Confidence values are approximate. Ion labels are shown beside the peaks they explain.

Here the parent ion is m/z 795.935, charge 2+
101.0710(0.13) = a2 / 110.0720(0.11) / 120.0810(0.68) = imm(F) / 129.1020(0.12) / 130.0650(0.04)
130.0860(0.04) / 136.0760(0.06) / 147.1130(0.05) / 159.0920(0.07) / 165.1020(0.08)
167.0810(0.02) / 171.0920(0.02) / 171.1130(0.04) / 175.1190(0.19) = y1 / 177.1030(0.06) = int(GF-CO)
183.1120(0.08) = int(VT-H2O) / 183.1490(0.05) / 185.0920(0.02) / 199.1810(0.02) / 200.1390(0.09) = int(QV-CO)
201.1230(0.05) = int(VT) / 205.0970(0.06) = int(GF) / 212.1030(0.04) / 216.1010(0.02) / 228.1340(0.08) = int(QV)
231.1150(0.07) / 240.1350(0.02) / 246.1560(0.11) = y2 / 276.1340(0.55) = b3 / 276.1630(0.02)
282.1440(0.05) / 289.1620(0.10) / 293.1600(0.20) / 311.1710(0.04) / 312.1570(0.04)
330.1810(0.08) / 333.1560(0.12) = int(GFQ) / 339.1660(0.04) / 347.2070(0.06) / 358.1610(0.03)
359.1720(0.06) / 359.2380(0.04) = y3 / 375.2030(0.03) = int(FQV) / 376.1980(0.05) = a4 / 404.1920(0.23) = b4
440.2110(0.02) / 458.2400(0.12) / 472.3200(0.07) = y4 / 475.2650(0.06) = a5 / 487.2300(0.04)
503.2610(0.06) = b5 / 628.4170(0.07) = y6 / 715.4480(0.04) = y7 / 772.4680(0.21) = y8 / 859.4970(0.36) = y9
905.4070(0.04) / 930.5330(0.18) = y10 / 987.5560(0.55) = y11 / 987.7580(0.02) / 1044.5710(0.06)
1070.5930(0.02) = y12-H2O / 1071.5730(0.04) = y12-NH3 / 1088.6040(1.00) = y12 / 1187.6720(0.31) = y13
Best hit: AGFQVTGASGSGVLIAR
Match probability: 0.99
Modified residues: none
Chemical formula: C69H115N21O22
Calculated monoisotopic mass: 1589.8526 Da
Intensity explained: 74%
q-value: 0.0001
From protein: DUF500 and UBA/TS-N domain-containing protein (NCU05881, Q7S527)
Location: 224-240
Taxon: Neurospora crassa
Precursor neutral mass: 1589.855 Da
Stretches of unproven order: A1-F3, G12-V13

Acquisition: The biological material was derived from Neurospora crassa. Conditions of this sample: strain: FGSC 2489; genotype: wild type; medium: Vogel's salts, pre-grown on 2% sucrose; treatment: glucomannodextrins; dose: 2 mM; time: 2 minute. Peptides were generated by digestion with trypsin. Measured on Q Exactive.